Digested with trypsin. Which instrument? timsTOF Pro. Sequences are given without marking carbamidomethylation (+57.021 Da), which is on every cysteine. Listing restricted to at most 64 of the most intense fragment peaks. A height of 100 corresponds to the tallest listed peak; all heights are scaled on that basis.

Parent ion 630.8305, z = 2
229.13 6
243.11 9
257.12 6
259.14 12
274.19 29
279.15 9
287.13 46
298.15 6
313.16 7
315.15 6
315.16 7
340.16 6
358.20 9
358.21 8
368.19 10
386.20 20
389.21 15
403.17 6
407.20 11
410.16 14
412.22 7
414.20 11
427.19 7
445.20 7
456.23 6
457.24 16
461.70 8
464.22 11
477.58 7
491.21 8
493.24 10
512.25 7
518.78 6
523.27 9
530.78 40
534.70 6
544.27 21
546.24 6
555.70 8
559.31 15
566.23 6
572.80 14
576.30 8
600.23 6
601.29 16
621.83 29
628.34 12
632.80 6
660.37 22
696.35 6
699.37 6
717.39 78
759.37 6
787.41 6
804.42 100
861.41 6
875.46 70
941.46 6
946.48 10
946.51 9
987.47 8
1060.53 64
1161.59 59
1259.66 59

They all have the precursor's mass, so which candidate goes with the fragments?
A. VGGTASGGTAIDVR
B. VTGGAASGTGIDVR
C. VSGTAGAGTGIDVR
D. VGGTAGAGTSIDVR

Candidate B.

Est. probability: 0.99
What each peak is: 257.12 = internal-GGAA, 274.19 = y2, 315.16 = b4, 368.19 = b5-H2O, 386.20 = b5, 389.21 = y3, 457.24 = b6, 530.78 = y12²⁺, 544.27 = b7, 559.31 = y5, 601.29 = b8, 621.83 = parent-H2O²⁺, 660.37 = y6, 699.37 = y7-H2O, 717.39 = y7, 759.37 = b10, 804.42 = y8, 875.46 = y9, 946.48 = y10, 987.47 = b12, 1060.53 = y12, 1161.59 = y13